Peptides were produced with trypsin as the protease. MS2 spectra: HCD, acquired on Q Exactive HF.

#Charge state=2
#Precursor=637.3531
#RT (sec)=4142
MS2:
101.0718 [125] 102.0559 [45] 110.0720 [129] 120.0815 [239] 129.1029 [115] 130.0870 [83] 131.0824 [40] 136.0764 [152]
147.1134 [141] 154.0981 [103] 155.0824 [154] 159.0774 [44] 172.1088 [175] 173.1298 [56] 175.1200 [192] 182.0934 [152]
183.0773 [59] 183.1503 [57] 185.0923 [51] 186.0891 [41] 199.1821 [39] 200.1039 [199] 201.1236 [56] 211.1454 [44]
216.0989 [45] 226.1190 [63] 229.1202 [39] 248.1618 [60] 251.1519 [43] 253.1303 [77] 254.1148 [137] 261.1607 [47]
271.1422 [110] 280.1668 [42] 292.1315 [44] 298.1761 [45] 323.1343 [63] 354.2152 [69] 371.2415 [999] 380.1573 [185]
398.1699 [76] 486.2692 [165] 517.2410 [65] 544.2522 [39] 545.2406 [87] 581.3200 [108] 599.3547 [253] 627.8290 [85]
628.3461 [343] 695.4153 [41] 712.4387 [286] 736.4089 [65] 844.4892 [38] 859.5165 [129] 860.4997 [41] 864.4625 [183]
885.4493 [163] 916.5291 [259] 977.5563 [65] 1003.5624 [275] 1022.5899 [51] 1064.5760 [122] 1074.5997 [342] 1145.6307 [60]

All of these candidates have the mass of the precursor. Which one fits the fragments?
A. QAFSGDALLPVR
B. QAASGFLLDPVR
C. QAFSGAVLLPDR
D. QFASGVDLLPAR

The answer is QAASGFLLDPVR, option B. Count the b and y ions that match: 5 for A, 11 for B, 5 for C and 2 for D.

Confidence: 99%
What each peak is: 371.24 y3; 628.35 prec-H2O²⁺; 1074.60 y10; 712.44 y6; 1003.56 y9; 916.53 y8; 599.35 y5; 120.08 F immonium; 200.10 b2; 175.12 y1; 172.11 a2; 486.27 y4; 885.45 b9-H2O; 182.09 b2-H2O; 254.11 b3-NH3; 101.07 a1; 271.14 b3; 545.24 b6-NH3; 253.13 b3-H2O; 398.17 b5-NH3; 354.22 y3-NH3; 1145.63 y11; 183.08 b2-NH3; 201.12 internal-LD-CO; 261.16 internal-FL; 216.10 internal-ASG; 159.08 internal-AS; 292.13 internal-SGF; 695.42 y6-NH3; 131.08 internal-AS-CO; 544.25 b6-H2O; 229.12 internal-LD